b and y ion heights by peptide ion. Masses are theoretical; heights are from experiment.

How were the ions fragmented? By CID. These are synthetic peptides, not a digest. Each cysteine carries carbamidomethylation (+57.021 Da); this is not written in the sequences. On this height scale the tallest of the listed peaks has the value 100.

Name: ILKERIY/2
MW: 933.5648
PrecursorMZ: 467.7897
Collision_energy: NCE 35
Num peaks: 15
182.081 4 y1
227.175 17 b2
242.660 1 b4^2
295.165 2 y2
320.711 7 b5^2
355.270 93 b3
377.253 23 b6^2
411.248 60 y6^2
451.266 14 y3
484.313 5 b4
580.309 48 y4
640.414 4 b5
708.404 100 y5
753.498 4 b6
821.488 10 y6

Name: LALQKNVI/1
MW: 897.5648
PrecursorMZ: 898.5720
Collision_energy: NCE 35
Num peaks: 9
298.213 2 b3
426.271 10 b4
473.308 9 y4
554.366 10 b5
601.367 5 y5
668.409 19 b6
714.451 8 y6
767.477 100 b7
785.488 4 y7

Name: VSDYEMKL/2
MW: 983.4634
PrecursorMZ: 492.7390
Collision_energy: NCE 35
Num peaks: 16
187.108 27 b2
260.197 19 y2
302.135 9 b3
342.175 2 y5^2
391.237 30 y3
399.689 8 y6^2
427.192 72 b7^2
443.205 11 y7^2
465.198 25 b4
520.280 14 y4
594.241 17 b5
683.343 27 y5
725.281 38 b6
798.370 100 y6
853.376 39 b7
885.402 48 y7

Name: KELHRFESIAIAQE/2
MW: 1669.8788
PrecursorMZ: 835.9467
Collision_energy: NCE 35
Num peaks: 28
258.145 6 b2
276.119 4 y2
347.156 6 y3
371.229 4 b3
460.240 5 y4
508.288 3 b4
514.270 2 b8^2
531.277 8 y5
570.812 7 b9^2
606.330 30 b10^2
644.361 2 y6
662.872 69 b11^2
664.389 9 b5
698.391 49 b12^2
707.378 12 y12^2
731.393 5 y7
762.420 100 b13^2
771.899 8 y13^2
811.457 4 b6
940.500 20 b7
1027.532 2 b8
1140.616 34 b9
1163.605 6 y10
1211.653 19 b10
1300.664 3 y11
1324.737 27 b11
1395.774 18 b12
1413.749 4 y12

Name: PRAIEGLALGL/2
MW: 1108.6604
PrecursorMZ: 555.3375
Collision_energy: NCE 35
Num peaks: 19
189.123 16 y2
254.161 2 b2
302.207 21 y3
312.677 1 b6^2
325.198 3 b3
369.219 4 b7^2
373.245 14 y4
404.737 44 b8^2
438.282 13 b4
461.279 45 b9^2
489.790 44 b10^2
543.350 5 y6
567.325 15 b5
624.346 4 b6
672.393 5 y7
737.430 43 b7
808.468 100 b8
921.552 42 b9
978.573 11 b10

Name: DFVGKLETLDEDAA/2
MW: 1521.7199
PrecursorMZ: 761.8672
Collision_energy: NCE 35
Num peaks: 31
263.103 5 b2
276.119 3 y3
362.171 6 b3
395.211 2 b7^2
405.162 5 y4
419.193 3 b4
502.277 9 b9^2
520.189 22 y5
547.287 8 b5
552.775 3 y10^2
559.790 2 b10^2
581.285 3 y11^2
624.311 11 b11^2
630.820 18 y12^2
633.273 17 y6
660.372 22 b6
681.825 55 b12^2
704.354 15 y13^2
717.343 100 b13^2
734.320 49 y7
789.414 43 b7
863.363 12 y8
890.462 24 b8
976.447 11 y9
1003.546 70 b9
1104.542 3 y10
1118.573 18 b10
1161.563 22 y11
1247.615 15 b11
1260.632 4 y12
1362.642 6 b12

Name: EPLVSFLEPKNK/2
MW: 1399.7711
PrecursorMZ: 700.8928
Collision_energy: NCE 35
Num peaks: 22
261.156 9 y2
340.187 4 b3
389.251 1 y3
439.255 7 b4
481.769 5 y8^2
486.303 89 y4
526.287 3 b5
531.303 11 y9^2
587.845 22 y10^2
615.346 28 y5
627.840 2 b11^2
636.372 42 y11^2
673.356 6 b6
728.430 26 y6
786.440 9 b7
875.499 26 y7
915.482 28 b8
962.531 100 y8
1061.599 15 y9
1140.630 3 b10
1174.683 4 y10
1254.673 6 b11

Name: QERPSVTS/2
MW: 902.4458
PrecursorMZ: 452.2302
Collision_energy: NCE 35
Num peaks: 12
207.098 27 y2
258.108 2 b2
306.166 2 y3
349.185 5 b6^2
388.201 4 y7^2
399.709 100 b7^2
414.210 32 b3
490.251 11 y5
646.352 4 y6
697.363 31 b6
775.394 2 y7
798.410 5 b7

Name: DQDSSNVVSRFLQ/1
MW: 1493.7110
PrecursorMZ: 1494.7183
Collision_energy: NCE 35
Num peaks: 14
563.330 1 y4
650.362 3 y5
746.295 4 b7
749.430 2 y6
845.364 2 b8
848.499 3 y7
962.542 6 y8
1049.574 2 y9
1088.497 8 b10
1136.606 100 y10
1235.565 15 b11
1251.633 5 y11
1348.649 9 b12
1379.691 34 y12

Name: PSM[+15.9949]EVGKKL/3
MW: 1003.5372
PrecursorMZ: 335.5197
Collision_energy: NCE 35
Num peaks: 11
132.102 6 y1
185.092 6 b2
223.160 9 y4^2
260.197 6 y2
272.694 100 y5^2
388.292 6 y3
410.733 21 y7^2
437.229 30 b8^2
445.313 70 y4
454.250 97 y8^2
461.170 55 b4

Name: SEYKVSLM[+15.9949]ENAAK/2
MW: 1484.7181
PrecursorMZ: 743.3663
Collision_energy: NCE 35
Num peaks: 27
217.082 5 b2
218.150 1 y2
380.145 7 b3
403.230 7 y4
477.734 3 b8^2
489.750 10 y9^2
508.240 26 b4
532.273 5 y5
553.797 16 y10^2
599.276 1 b10^2
607.309 53 b5
634.795 3 b11^2
635.329 75 y11^2
679.308 32 y6
694.341 16 b6
699.850 42 y12^2
792.392 12 y7
807.425 12 b7
879.424 100 y8
954.460 3 b8
978.492 75 y9
1083.503 5 b9
1106.587 12 y10
1197.546 3 b10
1268.583 4 b11
1269.651 5 y11
1339.620 11 b12

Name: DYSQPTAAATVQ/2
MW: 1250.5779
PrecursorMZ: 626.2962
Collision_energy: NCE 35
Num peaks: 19
246.145 10 y2
279.098 13 b2
347.193 15 y3
366.130 9 b3
418.230 41 y4
489.267 51 y5
494.188 36 b4
560.304 22 y6
591.241 9 b5
661.352 3 y7
692.289 16 b6
758.404 100 y8
763.326 61 b7
834.363 58 b8
886.463 5 y9
905.400 41 b9
973.495 3 y10
1006.448 16 b10
1105.516 40 b11

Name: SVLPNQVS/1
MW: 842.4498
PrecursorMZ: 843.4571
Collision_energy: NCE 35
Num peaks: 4
544.273 100 y5
639.346 12 b6
657.357 37 y6
738.414 66 b7